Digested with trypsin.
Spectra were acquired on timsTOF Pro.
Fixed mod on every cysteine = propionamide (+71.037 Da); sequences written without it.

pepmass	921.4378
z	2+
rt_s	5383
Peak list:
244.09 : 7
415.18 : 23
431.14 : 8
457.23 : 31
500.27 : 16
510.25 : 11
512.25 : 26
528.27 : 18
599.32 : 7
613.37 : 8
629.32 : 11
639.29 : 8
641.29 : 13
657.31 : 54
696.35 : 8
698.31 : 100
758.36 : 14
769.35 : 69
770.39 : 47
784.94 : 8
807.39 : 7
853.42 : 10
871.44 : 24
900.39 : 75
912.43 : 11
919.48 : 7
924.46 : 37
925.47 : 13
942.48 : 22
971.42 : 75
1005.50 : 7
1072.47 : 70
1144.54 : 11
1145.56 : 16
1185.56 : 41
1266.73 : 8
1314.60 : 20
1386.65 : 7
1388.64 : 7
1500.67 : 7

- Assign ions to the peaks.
  457.23 b_4+; 500.27 a_5+; 510.25 b_5-H2O+; 512.25 y_4+; 528.27 b_5+; 639.29 b_6-H2O+; 641.29 y_5+; 657.31 b_6+; 698.31 y_6+; 769.35 y_7+; 770.39 b_7+; 807.39 y_15++; 853.42 b_8-H2O+; 871.44 b_8+; 900.39 y_8+; 912.43 parent-H2O++; 924.46 b_9-H2O+; 942.48 b_9+; 971.42 y_9+; 1072.47 y_10+; 1144.54 b_11+; 1185.56 y_11+; 1314.60 y_12+; 1500.67 y_14+

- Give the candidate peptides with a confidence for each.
  1. DLLDAELTAMAGESYSR: 99%

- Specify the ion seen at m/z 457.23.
  m/z 457.23 = b_4+; the first 4 residues (DLLD), charge 1+.

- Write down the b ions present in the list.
  b4, b5, b6, b7, b8, b9 and b11.

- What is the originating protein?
  Serine/threonine-protein kinase mTOR (MTOR, P42345), residues 1569 to 1585.

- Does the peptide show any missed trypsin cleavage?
  None were missed.